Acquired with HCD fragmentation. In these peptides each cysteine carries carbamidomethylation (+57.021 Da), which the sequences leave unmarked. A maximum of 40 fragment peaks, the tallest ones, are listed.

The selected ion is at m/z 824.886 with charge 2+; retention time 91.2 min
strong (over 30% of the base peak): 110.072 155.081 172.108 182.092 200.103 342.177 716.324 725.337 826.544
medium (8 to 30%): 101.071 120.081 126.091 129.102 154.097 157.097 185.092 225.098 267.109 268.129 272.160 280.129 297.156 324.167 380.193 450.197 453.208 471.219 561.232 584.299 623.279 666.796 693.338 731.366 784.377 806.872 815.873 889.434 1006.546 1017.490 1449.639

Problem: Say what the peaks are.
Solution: 342.18 y(3) +HSV | 471.22 y(4) +E | 584.30 y(5) +L | 731.37 y(6) +F | 889.43 y(8) +SA | 1017.49 y(9) +Q | 1449.64 y(13) | 725.34 y(13)++ | 200.10 b(2) +QA | 297.16 b(3) +P | 324.17 y(3)-H2O | 453.21 y(4)-H2O | 693.34 y(13)-CH4SO++ | 716.32 y(13)-H2O++ | 182.09 b(2)-H2O | 280.13 b(3)-NH3 | 101.07 a(1) | 172.11 a(2) | 815.87 parent-H2O++ | 157.10 internal PS-CO | 185.09 internal PS | 225.10 internal HS | 267.11 internal EH | 380.19 internal LEH | 561.23 internal PSTM[Oxidation]Q | 110.07 imm. H | 120.08 imm. F

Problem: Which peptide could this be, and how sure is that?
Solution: QAPSTM[Oxidation]QSAFLEHSV (very high)

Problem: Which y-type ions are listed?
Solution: y3, y4, y5, y6, y8, y9 and y13.

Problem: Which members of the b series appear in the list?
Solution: b2 and b3.